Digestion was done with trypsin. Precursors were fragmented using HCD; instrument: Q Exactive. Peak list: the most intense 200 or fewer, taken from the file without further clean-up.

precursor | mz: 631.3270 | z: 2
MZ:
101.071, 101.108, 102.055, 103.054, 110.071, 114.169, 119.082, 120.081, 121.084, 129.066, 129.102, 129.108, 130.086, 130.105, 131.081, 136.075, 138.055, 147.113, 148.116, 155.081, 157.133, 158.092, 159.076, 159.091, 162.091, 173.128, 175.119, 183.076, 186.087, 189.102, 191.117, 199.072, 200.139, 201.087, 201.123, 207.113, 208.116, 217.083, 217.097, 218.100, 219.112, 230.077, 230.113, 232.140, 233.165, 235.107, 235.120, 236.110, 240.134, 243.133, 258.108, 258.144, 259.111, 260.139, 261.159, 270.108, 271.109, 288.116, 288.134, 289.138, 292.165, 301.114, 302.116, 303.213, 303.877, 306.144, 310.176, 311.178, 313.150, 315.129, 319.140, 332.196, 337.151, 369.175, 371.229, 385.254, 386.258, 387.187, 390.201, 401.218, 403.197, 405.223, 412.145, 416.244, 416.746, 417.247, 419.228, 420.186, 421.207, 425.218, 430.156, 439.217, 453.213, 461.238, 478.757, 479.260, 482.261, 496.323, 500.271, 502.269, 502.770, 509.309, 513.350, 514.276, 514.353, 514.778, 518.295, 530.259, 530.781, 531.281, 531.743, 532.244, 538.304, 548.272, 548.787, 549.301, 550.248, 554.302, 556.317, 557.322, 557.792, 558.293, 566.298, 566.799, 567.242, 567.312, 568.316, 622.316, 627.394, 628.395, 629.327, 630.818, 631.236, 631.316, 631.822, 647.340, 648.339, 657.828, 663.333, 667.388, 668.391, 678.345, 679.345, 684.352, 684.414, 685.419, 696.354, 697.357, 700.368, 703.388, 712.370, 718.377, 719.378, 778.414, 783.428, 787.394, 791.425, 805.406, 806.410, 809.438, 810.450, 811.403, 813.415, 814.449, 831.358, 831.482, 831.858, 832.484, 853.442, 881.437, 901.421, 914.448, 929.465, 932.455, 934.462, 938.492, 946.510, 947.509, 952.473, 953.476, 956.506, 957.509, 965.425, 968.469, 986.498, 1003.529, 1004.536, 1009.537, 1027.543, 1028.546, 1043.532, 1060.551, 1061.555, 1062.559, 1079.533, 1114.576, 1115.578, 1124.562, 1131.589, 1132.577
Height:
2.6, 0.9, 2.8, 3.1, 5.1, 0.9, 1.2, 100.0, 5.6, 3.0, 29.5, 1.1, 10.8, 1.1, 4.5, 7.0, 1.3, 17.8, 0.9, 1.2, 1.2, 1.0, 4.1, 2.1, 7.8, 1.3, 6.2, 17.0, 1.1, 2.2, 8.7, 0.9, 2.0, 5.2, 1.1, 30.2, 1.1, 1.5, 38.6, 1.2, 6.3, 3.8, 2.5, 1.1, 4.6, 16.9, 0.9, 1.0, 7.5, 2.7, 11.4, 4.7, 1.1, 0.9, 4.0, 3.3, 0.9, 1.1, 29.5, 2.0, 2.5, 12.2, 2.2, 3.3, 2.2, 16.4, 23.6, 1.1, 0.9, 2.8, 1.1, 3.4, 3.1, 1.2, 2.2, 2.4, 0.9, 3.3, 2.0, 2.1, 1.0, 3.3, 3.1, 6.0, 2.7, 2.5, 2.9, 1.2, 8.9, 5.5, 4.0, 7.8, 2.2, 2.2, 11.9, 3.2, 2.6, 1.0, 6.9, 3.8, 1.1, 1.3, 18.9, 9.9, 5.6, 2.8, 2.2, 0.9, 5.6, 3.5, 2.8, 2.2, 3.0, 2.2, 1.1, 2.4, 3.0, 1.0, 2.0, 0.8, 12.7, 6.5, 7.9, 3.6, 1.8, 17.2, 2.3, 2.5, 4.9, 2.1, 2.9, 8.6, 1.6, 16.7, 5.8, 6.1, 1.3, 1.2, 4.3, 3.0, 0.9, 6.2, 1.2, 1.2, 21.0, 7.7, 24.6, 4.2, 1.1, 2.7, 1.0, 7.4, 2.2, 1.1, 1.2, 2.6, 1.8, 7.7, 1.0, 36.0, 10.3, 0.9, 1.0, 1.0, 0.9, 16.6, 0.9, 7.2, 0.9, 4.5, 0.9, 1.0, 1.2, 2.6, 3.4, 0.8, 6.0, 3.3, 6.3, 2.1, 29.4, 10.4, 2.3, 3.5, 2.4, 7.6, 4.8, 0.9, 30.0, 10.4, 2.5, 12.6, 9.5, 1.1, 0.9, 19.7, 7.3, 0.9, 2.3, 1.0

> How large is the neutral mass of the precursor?
A neutral mass of 1260.639 Da follows from (m/z − 1.00728) × 2.

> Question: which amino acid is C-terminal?
Lysine (K).

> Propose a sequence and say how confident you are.
1. FSAFLEKEYK | secure, 99%

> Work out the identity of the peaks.
101.108 imm K | 102.055 imm E | 120.081 imm F | 121.084 imm F isotope | 129.102 y1-H2O | 130.086 y1-NH3 | 130.105 y1-H2O isotope | 131.081 internal-SA-CO | 136.075 imm Y | 147.113 y1 | 148.116 y1 isotope | 159.076 internal-SA | 191.117 internal-AF-CO | 207.113 a2 | 208.116 a2 isotope | 217.097 b2-H2O | 218.100 b2-H2O isotope | 219.112 internal-AF | 233.165 internal-FL-CO | 235.107 b2 | 236.110 b2 isotope | 240.134 internal-EK-H2O | 243.133 internal-LE | 258.144 internal-EK | 261.159 internal-FL | 288.134 b3-H2O | 289.138 b3-H2O isotope | 292.165 y2-H2O | 306.144 b3 | 310.176 y2 | 311.178 y2 isotope | 332.196 internal-AFL | 369.175 internal-EKE-H2O | 371.229 internal-LEK | 387.187 internal-EKE | 390.201 internal-FLE | 405.223 y6++ | 419.228 internal-SAFL | 421.207 y3-H2O | 425.218 a4 | 439.217 y3 | 453.213 b4 | 461.238 internal-AFLE | 478.757 y7++ | 479.260 y7++ isotope | 500.271 internal-LEKE | 514.276 y8++ | 514.778 y8++ isotope | 518.295 internal-FLEK | 538.304 a5 | 548.787 y9-H2O++ | 549.301 y4-H2O | 550.248 internal-EKEY | 557.792 y9++ | 558.293 y9++ isotope | 566.298 b5 | 567.312 y4 | 568.316 y4 isotope | 622.316 precursor-H2O++ | 678.345 y5-H2O | 679.345 y5-H2O isotope | 696.354 y5 | 697.357 y5 isotope | 791.425 y6-H2O | 809.438 y6 | 934.462 b8-H2O | 938.492 y7-H2O | 952.473 b8 | 953.476 b8 isotope | 956.506 y7 | 957.509 y7 isotope | 1009.537 y8-H2O | 1027.543 y8 | 1028.546 y8 isotope | 1114.576 y9 | 1115.578 y9 isotope

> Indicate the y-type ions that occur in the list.
y1, y2, y3, y4, y5, y6, y7, y8 and y9.